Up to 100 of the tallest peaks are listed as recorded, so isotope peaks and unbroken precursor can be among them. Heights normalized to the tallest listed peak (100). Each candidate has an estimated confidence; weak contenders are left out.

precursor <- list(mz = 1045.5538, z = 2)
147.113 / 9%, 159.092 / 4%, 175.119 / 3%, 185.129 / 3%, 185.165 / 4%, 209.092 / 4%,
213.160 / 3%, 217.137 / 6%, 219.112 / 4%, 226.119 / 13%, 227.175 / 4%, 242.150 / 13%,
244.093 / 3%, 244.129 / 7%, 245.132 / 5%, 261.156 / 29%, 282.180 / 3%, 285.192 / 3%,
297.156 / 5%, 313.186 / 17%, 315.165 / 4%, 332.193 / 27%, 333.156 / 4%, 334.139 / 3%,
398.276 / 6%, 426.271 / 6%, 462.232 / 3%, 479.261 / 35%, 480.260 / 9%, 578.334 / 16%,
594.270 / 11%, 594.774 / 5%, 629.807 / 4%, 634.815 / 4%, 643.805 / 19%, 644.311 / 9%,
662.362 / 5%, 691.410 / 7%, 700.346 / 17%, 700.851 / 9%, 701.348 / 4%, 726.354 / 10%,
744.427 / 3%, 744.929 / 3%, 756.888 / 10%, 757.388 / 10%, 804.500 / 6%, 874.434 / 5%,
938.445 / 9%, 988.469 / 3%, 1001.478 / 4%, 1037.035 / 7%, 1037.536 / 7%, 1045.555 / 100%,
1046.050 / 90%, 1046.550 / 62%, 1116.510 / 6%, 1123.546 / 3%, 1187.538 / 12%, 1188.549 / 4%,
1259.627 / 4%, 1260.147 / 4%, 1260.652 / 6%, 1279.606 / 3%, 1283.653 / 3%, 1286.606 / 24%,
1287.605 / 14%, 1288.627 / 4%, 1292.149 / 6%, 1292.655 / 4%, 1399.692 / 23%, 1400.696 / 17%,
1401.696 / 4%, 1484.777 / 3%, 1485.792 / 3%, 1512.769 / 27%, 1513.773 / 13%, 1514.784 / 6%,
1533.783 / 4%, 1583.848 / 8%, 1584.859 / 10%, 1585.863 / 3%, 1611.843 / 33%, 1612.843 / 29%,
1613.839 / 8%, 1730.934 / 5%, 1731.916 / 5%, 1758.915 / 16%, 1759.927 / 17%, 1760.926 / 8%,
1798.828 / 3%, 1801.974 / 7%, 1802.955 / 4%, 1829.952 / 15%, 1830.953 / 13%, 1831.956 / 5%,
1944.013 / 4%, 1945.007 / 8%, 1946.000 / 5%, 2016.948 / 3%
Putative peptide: MLNEDELRDAVLLVFANK (confidence 0.99)
Modified residues: none
Theoretical neutral mass: 2089.0878 Da
Error: +2.5 ppm
Bonds covered: 12 of 17
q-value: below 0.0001
Order not fixed by the main ion series: M1-N3, E4-D5, E6-R8
Fragment annotation:
147.113 y1
185.165 internal VL-CO
213.160 internal VL
217.137 a2
219.112 internal FA
227.175 internal LL
244.093 internal NE
244.129 y2-NH3
261.156 y2
315.165 y3-NH3
332.193 y3
333.156 internal FAN
462.232 y4-NH3
479.261 y4
480.260 y4 iso1
578.334 y5
594.270 b10^2+
594.774 b10^2+ iso1
643.805 b11^2+
644.311 b11^2+ iso1
691.410 y6
700.346 b12^2+
700.851 b12^2+ iso1
701.348 b12^2+ iso2
744.427 y13^2+
744.929 y13^2+ iso1
756.888 b13^2+
757.388 b13^2+ iso1
804.500 y7
1001.478 b8
1037.035 p-NH3^2+
1037.536 p-NH3^2+ iso1
1045.555 p^2+
1046.050 p^2+ iso1
1046.550 p^2+ iso2
1116.510 b9
1187.538 b10
1188.549 b10 iso1
1286.606 b11
1287.605 b11 iso1
1399.692 b12
1400.696 b12 iso1
1401.696 b12 iso2
1484.777 a13
1485.792 a13 iso1
1512.769 b13
1513.773 b13 iso1
1514.784 b13 iso2
1583.848 a14
1584.859 y14-H2O
1585.863 y14-H2O iso1
1611.843 b14
1612.843 b14 iso1
1613.839 b14 iso2
1731.916 y15
1758.915 b15
1759.927 b15 iso1
1760.926 b15 iso2
1829.952 b16
1830.953 b16 iso1
1831.956 b16 iso2
1944.013 b17
1945.007 b17 iso1
1946.000 b17 iso2

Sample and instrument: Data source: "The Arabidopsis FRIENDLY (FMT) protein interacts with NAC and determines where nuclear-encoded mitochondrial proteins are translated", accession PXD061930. The biological source of the sample is Arabidopsis thaliana. Enzymatic digestion was performed using trypsin. Recorded on Q Exactive Plus.